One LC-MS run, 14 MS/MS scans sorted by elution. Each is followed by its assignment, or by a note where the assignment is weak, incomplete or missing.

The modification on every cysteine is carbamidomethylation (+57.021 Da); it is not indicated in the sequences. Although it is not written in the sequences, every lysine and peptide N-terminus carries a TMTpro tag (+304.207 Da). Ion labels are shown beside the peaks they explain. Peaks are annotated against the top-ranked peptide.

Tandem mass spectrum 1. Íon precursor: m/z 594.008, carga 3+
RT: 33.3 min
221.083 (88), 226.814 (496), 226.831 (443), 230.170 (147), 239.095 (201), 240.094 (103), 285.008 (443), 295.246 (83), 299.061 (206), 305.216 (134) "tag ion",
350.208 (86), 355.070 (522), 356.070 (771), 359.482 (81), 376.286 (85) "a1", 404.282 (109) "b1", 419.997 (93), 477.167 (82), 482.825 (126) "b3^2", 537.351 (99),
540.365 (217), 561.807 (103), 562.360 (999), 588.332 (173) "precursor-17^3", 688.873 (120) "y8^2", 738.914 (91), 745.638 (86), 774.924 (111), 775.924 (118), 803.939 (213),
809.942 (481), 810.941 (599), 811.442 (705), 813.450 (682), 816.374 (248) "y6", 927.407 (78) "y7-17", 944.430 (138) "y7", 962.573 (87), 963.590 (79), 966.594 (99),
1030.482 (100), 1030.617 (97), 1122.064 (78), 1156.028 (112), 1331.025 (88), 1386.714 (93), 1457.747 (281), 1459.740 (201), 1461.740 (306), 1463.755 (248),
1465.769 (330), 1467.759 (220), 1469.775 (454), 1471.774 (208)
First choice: VKQHNNFER
Confidence: 90%
Not ruled out: n/a
Formula: C66[13C]14H128N20[15N]4O21
Share of listed intensity explained: 10%
Neutral mass: 1779.002 Da

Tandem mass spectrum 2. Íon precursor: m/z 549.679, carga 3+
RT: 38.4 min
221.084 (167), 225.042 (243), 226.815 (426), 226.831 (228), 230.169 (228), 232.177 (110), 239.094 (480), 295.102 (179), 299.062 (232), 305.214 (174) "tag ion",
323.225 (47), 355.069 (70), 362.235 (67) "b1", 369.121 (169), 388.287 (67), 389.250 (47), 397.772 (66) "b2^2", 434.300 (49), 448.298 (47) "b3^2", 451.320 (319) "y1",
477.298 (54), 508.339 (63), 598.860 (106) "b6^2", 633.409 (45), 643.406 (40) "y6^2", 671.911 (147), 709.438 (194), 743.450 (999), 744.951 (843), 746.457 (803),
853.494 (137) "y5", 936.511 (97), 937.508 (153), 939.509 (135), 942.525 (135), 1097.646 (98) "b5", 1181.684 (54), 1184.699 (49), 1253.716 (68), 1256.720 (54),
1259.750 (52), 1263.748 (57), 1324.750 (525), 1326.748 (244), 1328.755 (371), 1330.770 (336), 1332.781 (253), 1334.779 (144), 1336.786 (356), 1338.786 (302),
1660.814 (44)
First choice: GKTSDVK
Confidence: 90%
Not ruled out: n/a
Formula: C54[13C]21H130N12[15N]6O21
Share of listed intensity explained: 10%
Neutral mass: 1646.015 Da

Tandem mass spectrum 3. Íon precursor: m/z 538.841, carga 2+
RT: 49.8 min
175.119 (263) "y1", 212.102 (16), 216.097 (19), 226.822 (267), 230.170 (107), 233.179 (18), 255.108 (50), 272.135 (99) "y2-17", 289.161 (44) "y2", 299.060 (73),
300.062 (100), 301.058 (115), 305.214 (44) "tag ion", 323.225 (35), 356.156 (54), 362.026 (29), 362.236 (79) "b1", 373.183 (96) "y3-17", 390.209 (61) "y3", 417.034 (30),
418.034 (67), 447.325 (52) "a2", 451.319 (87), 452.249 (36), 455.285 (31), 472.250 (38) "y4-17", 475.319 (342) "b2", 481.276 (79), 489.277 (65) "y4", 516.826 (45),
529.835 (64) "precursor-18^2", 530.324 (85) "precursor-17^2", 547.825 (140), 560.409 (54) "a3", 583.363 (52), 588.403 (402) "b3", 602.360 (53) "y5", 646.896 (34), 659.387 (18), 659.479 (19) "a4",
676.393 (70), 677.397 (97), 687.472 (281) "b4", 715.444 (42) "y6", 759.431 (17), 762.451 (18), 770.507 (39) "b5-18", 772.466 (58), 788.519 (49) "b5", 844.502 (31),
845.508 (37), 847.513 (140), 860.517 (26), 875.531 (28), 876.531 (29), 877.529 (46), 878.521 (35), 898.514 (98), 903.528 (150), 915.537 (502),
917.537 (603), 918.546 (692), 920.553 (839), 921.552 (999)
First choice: GLIVTNR
Confidence: 99%
Not ruled out: n/a
Formula: C41[13C]7H86N12[15N]2O13
Share of listed intensity explained: 27%
Neutral mass: 1075.667 Da

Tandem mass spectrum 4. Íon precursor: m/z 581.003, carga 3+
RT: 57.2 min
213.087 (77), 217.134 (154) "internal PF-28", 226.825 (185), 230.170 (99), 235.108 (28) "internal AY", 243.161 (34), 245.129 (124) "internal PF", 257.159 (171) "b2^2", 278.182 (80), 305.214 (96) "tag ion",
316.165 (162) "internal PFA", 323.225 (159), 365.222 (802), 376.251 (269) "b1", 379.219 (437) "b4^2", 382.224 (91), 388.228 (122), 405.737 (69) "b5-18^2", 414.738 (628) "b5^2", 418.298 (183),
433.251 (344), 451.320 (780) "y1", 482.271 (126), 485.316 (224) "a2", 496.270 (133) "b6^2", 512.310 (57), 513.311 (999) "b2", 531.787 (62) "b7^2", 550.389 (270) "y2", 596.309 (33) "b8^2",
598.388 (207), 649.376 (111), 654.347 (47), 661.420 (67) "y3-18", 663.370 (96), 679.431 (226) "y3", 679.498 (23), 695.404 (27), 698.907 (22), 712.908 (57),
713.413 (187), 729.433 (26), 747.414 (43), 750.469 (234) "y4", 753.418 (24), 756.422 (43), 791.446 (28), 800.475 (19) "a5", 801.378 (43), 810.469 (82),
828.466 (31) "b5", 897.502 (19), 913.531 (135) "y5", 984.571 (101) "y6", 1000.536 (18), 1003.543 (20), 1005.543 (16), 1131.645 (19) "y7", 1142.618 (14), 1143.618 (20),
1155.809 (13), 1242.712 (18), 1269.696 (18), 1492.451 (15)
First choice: AHPFAYAEVK
Confidence: 99%
Not ruled out: n/a
Formula: C70[13C]14H127N15[15N]4O20
Share of listed intensity explained: 60%
Neutral mass: 1739.987 Da

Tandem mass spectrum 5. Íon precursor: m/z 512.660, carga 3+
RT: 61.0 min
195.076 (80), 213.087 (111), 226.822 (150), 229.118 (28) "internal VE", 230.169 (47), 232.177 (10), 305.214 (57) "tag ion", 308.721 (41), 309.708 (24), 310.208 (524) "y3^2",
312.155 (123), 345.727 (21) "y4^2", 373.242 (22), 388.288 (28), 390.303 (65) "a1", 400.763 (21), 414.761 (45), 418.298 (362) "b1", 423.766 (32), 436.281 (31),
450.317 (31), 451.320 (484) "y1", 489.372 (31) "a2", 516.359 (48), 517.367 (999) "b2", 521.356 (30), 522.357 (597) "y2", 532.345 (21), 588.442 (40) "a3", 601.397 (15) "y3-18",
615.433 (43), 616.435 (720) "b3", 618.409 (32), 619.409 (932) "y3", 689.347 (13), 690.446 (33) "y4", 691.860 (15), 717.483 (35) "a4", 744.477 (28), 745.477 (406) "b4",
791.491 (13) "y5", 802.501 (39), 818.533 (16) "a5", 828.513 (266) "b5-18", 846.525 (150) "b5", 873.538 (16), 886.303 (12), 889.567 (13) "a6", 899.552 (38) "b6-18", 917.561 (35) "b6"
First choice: LVVETAPAK
Confidence: 99%
Not ruled out: n/a
Formula: C58[13C]14H124N12[15N]4O19
Share of listed intensity explained: 84%
Neutral mass: 1534.958 Da

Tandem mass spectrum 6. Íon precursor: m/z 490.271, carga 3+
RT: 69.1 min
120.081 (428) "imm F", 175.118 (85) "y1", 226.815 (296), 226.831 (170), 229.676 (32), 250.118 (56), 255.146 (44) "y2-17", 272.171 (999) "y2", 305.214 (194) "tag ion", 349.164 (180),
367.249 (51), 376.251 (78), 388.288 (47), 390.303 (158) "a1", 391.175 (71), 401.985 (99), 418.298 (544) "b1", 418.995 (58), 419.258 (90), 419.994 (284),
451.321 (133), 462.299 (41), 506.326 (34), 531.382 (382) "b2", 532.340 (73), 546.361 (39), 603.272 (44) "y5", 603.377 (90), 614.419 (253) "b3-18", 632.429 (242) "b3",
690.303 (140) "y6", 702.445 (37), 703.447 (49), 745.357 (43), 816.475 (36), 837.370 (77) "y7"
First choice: ILTFSSEDPR
Confidence: 75%
Not ruled out: LLTFSSEDPR 20%
These differ only by I and L, which have the same mass.
Neutral mass: 1467.791 Da

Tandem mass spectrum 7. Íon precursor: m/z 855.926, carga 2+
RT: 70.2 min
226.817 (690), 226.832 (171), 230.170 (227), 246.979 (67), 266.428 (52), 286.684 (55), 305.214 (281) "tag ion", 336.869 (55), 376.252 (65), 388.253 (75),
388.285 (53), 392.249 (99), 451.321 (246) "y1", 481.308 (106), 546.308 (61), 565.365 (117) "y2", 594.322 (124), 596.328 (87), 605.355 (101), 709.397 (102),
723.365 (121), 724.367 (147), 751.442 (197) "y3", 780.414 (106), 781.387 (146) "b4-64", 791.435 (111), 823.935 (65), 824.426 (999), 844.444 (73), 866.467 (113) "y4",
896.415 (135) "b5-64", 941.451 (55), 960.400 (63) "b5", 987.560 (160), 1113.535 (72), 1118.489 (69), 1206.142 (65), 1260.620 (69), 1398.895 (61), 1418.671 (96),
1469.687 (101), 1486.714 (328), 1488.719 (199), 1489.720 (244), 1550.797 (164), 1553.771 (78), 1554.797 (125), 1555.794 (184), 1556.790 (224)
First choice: M(ox)FMDDWNK
Confidence: 50%
Not ruled out: MFM(ox)DDWNK 35%
Positional isomers that this scan does not fully resolve.
Neutral mass: 1709.837 Da

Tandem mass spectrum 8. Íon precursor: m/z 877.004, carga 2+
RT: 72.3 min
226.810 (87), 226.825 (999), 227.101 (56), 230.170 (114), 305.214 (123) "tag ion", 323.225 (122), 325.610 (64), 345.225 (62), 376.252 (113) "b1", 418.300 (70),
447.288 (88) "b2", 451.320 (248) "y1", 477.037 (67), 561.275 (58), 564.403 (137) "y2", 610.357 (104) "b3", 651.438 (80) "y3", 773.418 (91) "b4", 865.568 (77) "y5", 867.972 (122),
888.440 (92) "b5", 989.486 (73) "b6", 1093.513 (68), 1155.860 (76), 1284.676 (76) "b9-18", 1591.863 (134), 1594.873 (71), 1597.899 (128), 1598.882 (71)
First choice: AAYYDTLSLK
Confidence: 99%
Not ruled out: n/a
Formula: C69[13C]14H131N13[15N]4O23
Share of listed intensity explained: 35%
Neutral mass: 1751.993 Da

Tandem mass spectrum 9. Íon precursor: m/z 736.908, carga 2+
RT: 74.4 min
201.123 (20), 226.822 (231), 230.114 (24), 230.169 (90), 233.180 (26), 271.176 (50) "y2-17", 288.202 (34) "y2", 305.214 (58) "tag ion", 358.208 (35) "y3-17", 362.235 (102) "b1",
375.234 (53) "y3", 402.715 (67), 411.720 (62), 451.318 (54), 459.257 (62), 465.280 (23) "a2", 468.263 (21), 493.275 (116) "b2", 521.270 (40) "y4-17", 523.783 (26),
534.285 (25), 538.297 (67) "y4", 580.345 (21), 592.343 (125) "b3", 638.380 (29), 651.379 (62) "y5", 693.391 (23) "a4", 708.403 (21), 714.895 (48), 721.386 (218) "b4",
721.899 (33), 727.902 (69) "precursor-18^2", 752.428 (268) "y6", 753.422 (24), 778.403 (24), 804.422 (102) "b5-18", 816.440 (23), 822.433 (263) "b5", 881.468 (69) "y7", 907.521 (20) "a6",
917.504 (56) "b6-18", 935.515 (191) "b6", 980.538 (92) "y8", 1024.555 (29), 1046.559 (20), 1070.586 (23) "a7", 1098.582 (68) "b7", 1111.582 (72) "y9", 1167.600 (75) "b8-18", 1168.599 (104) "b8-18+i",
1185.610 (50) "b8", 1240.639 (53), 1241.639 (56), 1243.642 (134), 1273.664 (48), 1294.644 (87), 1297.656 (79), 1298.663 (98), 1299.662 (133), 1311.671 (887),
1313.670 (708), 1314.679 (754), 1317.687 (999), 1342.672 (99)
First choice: GMVETLYSIR
Confidence: 99%
Not ruled out: n/a
Formula: C59[13C]7H110N14[15N]2O19S
Share of listed intensity explained: 33%
Neutral mass: 1471.801 Da

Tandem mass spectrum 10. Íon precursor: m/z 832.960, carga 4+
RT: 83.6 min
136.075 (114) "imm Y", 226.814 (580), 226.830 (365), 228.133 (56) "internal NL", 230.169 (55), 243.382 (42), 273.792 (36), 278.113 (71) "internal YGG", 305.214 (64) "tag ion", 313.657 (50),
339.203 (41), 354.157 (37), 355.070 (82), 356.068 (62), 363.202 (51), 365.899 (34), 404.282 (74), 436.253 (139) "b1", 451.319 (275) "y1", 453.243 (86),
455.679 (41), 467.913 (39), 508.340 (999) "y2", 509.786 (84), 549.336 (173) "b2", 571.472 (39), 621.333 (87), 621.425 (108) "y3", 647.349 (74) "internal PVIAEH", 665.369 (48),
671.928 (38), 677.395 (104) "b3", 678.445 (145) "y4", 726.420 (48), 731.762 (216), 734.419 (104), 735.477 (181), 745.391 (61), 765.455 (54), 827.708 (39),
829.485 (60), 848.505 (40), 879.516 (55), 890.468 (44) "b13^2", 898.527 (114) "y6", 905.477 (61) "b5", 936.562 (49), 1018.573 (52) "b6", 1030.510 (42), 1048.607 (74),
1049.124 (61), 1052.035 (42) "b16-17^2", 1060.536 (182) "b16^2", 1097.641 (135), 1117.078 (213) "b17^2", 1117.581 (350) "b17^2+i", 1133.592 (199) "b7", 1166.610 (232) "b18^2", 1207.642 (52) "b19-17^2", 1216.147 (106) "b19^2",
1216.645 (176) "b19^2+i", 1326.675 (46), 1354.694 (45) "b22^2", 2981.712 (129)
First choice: MIQNNLDPVIAEHPENLVVYGGIGK
Confidence: 99%
Not ruled out: n/a
Formula: C137[13C]14H244N34[15N]4O43S
Share of listed intensity explained: 55%
Neutral mass: 3327.811 Da

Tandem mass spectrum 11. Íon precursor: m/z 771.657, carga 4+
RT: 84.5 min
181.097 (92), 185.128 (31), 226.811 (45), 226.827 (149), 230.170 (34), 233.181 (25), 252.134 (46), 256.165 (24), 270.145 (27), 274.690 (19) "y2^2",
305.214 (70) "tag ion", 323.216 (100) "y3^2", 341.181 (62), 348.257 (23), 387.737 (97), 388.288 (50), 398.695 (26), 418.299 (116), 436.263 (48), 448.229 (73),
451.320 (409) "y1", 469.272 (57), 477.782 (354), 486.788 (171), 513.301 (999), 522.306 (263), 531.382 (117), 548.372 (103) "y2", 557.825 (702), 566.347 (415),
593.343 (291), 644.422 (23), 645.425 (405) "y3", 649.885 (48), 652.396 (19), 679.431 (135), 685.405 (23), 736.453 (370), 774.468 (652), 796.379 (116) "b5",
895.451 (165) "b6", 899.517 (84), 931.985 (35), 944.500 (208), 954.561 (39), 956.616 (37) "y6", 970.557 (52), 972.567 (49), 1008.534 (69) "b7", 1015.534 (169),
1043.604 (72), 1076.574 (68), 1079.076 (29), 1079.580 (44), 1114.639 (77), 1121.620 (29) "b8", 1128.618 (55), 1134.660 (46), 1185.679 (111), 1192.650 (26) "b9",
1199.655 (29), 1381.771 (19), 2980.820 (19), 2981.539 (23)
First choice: SGTMDVILAGGTENMSQMPTLPPK
Confidence: 90%
Not ruled out: n/a
Formula: C120[13C]14H225N29[15N]4O42S3
Share of listed intensity explained: 18%
Neutral mass: 3082.599 Da

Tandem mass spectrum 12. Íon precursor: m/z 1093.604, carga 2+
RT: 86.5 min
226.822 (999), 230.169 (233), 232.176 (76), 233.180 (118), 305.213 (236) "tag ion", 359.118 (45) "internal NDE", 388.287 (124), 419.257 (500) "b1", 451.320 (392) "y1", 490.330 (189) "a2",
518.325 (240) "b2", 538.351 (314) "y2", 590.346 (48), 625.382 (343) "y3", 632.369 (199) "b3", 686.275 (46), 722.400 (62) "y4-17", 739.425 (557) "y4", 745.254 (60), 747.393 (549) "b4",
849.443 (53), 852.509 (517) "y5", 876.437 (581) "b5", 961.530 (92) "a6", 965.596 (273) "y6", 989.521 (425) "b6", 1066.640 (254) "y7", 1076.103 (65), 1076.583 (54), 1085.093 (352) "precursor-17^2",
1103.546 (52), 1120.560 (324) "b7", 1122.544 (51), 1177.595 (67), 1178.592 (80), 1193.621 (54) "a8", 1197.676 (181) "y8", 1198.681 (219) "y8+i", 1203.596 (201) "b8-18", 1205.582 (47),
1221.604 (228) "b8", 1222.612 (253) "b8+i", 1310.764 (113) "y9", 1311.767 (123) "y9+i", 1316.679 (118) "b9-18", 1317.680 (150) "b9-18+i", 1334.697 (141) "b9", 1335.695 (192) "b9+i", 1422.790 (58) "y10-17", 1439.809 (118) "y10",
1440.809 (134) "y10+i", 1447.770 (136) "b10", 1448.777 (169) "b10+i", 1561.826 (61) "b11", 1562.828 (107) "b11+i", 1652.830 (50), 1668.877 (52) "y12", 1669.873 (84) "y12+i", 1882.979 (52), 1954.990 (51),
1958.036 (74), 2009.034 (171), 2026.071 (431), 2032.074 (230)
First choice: NVNDELMTLLNSSK
Confidence: 99%
Not ruled out: n/a
Formula: C81[13C]14H162N20[15N]4O31S
Share of listed intensity explained: 74%
Neutral mass: 2185.193 Da

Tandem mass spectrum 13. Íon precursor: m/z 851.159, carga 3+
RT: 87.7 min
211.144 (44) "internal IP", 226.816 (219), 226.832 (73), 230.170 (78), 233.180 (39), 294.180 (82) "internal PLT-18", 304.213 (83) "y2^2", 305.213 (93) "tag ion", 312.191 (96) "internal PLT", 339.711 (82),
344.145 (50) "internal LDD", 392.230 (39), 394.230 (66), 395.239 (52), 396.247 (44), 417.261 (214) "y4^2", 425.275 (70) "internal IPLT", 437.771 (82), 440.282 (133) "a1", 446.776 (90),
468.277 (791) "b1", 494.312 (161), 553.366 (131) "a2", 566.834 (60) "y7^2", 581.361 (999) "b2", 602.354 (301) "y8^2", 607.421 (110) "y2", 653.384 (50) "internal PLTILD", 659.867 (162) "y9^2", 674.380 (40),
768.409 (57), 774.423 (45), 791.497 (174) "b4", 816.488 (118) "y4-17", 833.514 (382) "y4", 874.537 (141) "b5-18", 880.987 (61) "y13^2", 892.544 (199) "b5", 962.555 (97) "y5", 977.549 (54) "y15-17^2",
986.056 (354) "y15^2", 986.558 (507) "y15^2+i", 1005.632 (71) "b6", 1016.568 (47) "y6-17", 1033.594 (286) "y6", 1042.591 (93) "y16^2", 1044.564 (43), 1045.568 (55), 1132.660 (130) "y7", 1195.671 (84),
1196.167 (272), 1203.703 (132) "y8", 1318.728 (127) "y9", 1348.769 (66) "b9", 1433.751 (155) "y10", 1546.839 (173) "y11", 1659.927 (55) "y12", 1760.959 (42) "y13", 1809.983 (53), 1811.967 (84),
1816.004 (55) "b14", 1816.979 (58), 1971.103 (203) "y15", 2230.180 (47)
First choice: YIPLTILDDAVAEPEKR
Confidence: 99%
Not ruled out: n/a
Formula: C104[13C]14H193N23[15N]4O34
Share of listed intensity explained: 79%
Neutral mass: 2550.455 Da

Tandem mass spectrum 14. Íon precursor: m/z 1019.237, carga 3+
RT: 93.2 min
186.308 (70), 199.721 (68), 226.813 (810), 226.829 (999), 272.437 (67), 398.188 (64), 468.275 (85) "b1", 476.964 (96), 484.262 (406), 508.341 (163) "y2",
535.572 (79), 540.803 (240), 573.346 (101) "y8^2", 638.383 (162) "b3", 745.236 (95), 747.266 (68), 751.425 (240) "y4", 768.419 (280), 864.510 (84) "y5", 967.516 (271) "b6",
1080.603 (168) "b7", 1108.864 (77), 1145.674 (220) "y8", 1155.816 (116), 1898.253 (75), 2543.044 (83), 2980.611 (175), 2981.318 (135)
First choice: YVATNNLIENVIFDPALINEGK
Confidence: 90%
Not ruled out: n/a
Formula: C127[13C]14H225N29[15N]4O41
Share of listed intensity explained: 27%
Neutral mass: 3054.689 Da

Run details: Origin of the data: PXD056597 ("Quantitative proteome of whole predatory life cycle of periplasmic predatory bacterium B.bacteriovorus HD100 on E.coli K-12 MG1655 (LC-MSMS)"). The specimen is from Bdellovibrio bacteriovorus HD100. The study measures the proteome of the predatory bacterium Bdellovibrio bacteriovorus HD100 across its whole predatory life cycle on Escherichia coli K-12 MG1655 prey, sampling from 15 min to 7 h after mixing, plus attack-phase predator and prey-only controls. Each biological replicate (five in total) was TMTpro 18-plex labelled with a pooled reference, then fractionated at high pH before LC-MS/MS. The proteins underwent trypsin digestion. The spectra were recorded on Orbitrap Fusion Lumos.